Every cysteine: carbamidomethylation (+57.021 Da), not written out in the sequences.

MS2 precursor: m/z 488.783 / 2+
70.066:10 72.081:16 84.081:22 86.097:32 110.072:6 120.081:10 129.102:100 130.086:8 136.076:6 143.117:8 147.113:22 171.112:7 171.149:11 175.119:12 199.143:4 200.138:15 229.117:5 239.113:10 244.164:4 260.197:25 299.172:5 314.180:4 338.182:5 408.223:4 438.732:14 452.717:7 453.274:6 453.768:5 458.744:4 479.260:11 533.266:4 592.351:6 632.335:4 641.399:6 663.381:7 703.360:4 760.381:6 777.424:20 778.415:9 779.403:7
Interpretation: AKNAIANFK
Confidence: 0.99
PTMs: none; Molecular formula: C44H73N13O12; Monoisotopic mass: 975.5502 Da; Cleavages seen: 5 of 8; Order not fixed by the main ion series: A1-K2, A4-I5, N7-F8
Fragment assignments: 147.113 [y1], 408.223 [y3], 479.260 [y4], 663.381 [y6], 777.424 [y7], 200.138 [b2], 314.180 [b3], 129.102 [y1-H2O], 130.086 [y1-NH3], 299.172 [int(NAI)], 84.081 [immonium K-NH3], 86.097 [immonium L/I], 120.081 [immonium F]

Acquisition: Proteins were digested with trypsin.